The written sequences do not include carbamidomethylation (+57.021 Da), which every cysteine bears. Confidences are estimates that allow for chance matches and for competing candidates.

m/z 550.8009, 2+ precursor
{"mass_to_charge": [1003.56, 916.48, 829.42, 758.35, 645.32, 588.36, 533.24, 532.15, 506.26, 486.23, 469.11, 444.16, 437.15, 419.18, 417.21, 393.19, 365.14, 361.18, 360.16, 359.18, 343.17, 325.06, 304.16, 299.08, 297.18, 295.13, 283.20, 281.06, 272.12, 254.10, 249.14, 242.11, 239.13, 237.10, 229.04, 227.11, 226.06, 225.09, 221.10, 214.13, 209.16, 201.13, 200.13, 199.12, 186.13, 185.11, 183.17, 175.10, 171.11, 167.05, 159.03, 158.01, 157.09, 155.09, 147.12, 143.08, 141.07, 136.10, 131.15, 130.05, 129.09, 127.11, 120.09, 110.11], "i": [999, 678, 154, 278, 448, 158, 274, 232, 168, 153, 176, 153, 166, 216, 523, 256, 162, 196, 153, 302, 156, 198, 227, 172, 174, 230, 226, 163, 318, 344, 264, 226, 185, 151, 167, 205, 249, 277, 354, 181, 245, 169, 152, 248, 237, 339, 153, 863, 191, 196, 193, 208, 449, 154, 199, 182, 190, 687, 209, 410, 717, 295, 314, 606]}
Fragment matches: 175.10 = y_1 | 304.16 = y_2 | 417.21 = y_3 | 532.15 = y_4 | 645.32 = y_5 | 758.35 = y_6 | 829.42 = y_7 | 916.48 = y_8 | 1003.56 = y_9 | 185.11 = b_2 | 272.12 = b_3 | 343.17 = b_4 | 167.05 = b_2-H2O | 254.10 = b_3-H2O | 325.06 = b_4-H2O | 157.09 = a_2
Top hit: PSSAILDIER
P(correct): 0.99
Modifications: none
Monoisotopic mass: 1099.5873 Da
Precursor mass error: -0.1 ppm
Explained intensity: 36%
Backbone bonds with an ion: 9 of 9
Residues whose order the peaks leave open: none

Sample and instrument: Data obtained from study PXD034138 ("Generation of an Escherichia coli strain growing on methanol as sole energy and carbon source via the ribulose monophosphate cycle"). The sample analysed here came from Escherichia coli. Experimental condition: material: cells. The protease here was trypsin. Source instrument: Orbitrap Fusion Lumos. MS2 resolution: low (0.5 m/z tolerance).